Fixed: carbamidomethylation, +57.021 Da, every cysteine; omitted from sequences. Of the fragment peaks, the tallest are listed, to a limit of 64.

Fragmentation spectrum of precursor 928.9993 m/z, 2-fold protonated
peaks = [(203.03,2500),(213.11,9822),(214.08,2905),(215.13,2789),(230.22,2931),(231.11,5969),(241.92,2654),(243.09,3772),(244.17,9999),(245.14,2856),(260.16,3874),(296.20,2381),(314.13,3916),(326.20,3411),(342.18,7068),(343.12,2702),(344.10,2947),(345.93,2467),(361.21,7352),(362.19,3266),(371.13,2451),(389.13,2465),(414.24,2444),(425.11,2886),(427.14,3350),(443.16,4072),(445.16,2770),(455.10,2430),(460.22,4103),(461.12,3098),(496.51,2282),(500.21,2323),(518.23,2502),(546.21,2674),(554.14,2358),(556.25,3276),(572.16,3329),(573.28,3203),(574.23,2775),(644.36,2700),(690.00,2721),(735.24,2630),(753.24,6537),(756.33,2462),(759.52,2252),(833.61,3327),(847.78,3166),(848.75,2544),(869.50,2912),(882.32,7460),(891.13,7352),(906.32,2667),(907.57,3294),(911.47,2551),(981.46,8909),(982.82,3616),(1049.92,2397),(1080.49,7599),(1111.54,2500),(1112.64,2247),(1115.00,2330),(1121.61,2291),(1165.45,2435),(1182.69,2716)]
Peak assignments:
y2 244.17
b2-H2O 213.11
b2 231.11
b4-H2O 443.16
y9 982.82
b5-H2O or y10²⁺ 556.25
y8 869.50
y11 1182.69
a5 546.21
a2 203.03
y10 1111.54
b3 345.93
y7 756.33
y4 414.24
Match: TEDDLTAEILQLTGIPK
Assignment confidence: low
Alternative assignments: TEDDITAEILQLTGIPK [low]
Leucine and isoleucine cannot be told apart here.
Measured neutral mass: 1855.984 Da

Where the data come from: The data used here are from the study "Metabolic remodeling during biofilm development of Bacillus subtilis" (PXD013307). The sample originates from Bacillus subtilis subsp. subtilis NCIB 3610 = ATCC 6051 = DSM 10. The sample: strain: NCIB 3610; material: pellicle biofilm cells; time: 32 h. The peptides come from proteins digested with trypsin. Fragmentation mode: HCD. Fragment masses are of low resolution, good to about 0.5 m/z.